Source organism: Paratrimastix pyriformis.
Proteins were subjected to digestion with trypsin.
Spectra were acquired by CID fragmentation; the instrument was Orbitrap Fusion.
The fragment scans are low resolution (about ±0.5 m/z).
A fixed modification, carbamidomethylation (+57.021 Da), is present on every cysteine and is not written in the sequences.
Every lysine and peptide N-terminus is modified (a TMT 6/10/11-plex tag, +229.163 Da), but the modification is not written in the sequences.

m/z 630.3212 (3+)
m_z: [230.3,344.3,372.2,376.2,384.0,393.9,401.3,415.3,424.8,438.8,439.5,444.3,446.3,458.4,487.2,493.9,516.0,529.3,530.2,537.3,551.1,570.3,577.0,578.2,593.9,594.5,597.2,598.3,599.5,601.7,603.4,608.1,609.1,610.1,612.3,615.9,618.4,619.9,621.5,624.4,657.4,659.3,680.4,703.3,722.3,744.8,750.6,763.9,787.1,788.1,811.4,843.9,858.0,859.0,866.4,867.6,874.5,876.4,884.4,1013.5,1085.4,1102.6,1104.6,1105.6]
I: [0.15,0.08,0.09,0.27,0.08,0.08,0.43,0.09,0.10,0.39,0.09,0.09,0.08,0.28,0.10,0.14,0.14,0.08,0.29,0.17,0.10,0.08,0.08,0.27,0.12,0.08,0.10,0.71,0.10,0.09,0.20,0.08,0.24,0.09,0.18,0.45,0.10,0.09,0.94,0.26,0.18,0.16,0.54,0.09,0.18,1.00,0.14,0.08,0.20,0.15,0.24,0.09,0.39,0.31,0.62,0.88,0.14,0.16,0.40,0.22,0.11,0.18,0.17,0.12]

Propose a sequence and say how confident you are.
CKEPGAEEEPER (confident)

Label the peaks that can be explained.
- 744.8: b(9)^2+
- 680.4: b(8)^2+
- 615.9: b(7)^2+
- 401.3: y(3)
- 858.0: b(11)^2+
- 438.8: b(3)^2+
- 530.2: y(4)
- 624.4: parent-H2O^3+
- 1013.5: y(9)
- 659.3: y(5)
- 876.4: b(3)
- 750.6: y(11)^2+
- 516.0: b(5)^2+
- 487.2: b(4)^2+

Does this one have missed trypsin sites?
Number missed: 1, directly after K2.